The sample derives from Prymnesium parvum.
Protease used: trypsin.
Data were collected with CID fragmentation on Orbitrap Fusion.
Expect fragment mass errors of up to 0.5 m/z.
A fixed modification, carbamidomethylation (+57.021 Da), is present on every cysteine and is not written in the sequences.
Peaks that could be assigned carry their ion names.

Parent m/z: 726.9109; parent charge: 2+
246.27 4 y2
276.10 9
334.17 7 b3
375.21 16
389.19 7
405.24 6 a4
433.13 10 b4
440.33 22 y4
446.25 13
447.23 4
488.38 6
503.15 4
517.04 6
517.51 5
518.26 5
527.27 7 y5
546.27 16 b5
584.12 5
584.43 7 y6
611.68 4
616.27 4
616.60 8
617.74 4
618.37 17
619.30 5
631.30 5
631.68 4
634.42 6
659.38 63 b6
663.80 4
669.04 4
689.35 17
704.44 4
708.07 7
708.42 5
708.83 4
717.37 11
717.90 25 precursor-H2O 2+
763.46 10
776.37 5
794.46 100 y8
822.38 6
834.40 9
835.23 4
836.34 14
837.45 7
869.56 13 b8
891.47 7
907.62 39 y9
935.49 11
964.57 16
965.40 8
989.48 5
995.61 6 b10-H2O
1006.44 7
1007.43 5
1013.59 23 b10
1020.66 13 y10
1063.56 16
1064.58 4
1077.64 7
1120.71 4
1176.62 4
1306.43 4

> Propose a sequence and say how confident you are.
AFDVILPLGSPPAR
P(correct): 0.99